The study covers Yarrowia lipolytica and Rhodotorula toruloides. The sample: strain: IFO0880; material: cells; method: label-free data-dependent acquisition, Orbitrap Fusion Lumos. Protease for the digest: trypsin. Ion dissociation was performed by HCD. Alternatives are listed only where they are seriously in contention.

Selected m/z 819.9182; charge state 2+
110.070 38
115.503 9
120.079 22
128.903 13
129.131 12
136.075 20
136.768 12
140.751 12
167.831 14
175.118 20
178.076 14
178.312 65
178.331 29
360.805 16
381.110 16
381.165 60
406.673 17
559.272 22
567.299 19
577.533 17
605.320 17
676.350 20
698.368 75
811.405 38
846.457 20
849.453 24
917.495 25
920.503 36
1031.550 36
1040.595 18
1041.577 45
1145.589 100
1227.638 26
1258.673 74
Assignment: GWHLNNAGIALMWR [99%]
PTMs: none | Calculated monoisotopic mass: 1637.8249 Da | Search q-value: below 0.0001 | Observed mass: 1637.822 Da | Stretches of unproven order: G1-W2, G8-I9, L11-W13
Matched peaks: y1 = 175.118, y4 = 605.320, y5 = 676.350, y7 = 846.457, y8 = 917.495, y9 = 1031.550, y10 = 1145.589, y11 = 1258.673, y12^2+ = 698.368, b3 = 381.165, precursor-NH3^2+ = 811.405, Imm-H = 110.070